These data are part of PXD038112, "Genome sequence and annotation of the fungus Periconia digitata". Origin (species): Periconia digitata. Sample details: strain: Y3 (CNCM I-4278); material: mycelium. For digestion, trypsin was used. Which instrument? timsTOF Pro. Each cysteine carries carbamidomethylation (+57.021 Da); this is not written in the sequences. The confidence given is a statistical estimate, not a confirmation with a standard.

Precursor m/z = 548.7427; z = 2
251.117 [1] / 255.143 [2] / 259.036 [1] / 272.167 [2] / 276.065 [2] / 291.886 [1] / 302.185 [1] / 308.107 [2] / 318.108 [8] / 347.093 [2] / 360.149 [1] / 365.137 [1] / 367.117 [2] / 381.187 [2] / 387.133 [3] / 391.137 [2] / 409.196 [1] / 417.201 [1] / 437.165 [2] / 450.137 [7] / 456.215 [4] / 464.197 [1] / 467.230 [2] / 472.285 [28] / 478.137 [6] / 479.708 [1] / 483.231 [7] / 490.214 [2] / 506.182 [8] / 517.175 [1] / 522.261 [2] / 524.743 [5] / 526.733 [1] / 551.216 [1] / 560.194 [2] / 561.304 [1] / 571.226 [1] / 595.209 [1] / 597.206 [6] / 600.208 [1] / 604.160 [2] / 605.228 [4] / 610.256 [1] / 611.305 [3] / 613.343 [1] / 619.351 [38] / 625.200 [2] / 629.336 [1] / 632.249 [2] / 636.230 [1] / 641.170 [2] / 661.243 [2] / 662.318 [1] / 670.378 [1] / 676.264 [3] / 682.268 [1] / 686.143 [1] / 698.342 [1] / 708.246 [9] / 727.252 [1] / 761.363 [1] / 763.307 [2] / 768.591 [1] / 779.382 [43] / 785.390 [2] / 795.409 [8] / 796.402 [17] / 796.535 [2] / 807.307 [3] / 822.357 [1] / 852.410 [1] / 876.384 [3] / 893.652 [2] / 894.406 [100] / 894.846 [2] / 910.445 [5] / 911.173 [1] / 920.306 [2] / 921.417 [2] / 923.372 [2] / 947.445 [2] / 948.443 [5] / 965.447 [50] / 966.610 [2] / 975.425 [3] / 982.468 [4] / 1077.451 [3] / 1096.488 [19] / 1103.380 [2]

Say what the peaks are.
[(272.17, "y2 +PR"), (472.29, "y4 +TV"), (619.35, "y5 +F"), (779.38, "y6 +C"), (894.41, "y7 +D"), (965.45, "y8 +A"), (483.23, "y8 2+"), (318.11, "b3 +MAD"), (478.14, "b4 +C"), (625.20, "b5 +F"), (255.14, "y2-NH3"), (761.36, "y6-H2O"), (381.19, "y6-H2O 2+"), (876.38, "y7-H2O"), (947.45, "y8-H2O"), (708.25, "b6-H2O"), (807.31, "b7-H2O"), (1096.49, "precursor"), (276.07, "int. DC")]

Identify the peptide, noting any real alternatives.
MADCFTVPR
Conf.: very strong
Not ruled out: nothing close